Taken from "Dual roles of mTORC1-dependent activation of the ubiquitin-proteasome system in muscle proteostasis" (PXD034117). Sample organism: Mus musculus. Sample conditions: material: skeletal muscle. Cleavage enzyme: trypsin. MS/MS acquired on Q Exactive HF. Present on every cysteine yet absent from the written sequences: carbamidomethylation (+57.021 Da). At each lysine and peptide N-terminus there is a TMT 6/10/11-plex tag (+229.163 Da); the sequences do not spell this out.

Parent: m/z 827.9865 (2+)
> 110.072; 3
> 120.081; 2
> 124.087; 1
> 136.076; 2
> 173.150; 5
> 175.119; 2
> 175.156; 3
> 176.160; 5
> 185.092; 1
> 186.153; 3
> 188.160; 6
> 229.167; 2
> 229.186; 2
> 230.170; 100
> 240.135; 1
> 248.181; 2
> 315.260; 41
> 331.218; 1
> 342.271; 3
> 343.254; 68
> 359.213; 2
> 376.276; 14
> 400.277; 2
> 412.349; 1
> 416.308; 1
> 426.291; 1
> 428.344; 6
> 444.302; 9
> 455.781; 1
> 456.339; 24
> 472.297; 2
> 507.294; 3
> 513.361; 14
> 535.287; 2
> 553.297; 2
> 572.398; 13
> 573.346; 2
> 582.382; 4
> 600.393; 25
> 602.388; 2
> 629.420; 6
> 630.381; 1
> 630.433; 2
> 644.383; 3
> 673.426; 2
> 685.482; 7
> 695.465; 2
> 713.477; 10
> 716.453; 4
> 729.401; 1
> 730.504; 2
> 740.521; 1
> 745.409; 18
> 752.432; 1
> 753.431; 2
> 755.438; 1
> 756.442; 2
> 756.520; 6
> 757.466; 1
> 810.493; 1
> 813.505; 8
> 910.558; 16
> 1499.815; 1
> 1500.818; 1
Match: ITWDPPSGPVK
Assignment confidence: 99%
Mods: only the fixed ones; Calculated mass: 1653.9496 Da; Precursor mass error: +5.3 ppm; From protein: Collagen alpha-1(XIV) chain (Col14a1, Q80X19); Location: 848-858; Organism: Mus musculus; Order not fixed by the main ion series: P9-V10
Fragment ions:
m/z 376.28: y1
m/z 572.40: y3
m/z 629.42: y4
m/z 716.45: y5
m/z 813.51: y6
m/z 910.56: y7
m/z 455.78: y7²⁺
m/z 343.25: b1
m/z 444.30: b2
m/z 630.38: b3
m/z 745.41: b4
m/z 426.29: b2-H2O
m/z 315.26: a1
m/z 416.31: a2
m/z 602.39: a3
m/z 185.09: PS internal
m/z 535.29: PPSGPV internal
m/z 230.17: cleaved tag